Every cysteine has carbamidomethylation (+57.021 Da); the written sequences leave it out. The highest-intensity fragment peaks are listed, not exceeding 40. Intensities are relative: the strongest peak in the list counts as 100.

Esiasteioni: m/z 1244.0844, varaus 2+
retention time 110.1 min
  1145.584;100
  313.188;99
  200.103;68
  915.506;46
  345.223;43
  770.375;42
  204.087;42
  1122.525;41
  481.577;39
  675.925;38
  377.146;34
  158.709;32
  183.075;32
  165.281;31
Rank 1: AQLVAGDDEEAGWTELAEQEVAR (prob. 90%)
Modifications: none; Formula: C105H163N29O41; Precursor error: -0.8 ppm; Share of listed intensity explained: 63%; Backbone bonds with an ion: 6 of 22; Neutral mass: 2486.154 Da; Order taken from the database: A1-Q2, V4-D8, E9-W13, T14-E15, L16-E20, V21-R23
Marked peaks: y3 = 345.22 | y8 = 915.51 | y10 = 1145.58 | b2 = 200.10 | b3 = 313.19 | b8 = 770.38 | b2-NH3 = 183.08

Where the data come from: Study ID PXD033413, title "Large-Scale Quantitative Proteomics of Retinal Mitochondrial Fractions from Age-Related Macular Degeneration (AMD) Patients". Sample source (organism): Homo sapiens. Recorded for this sample: material: retinal pigment epithelium, organelle-enriched fraction; clinical group: no AMD (Minnesota Grading System stage 1). Digested with trypsin. The mass spectrometer used for acquisition was Orbitrap Fusion Lumos.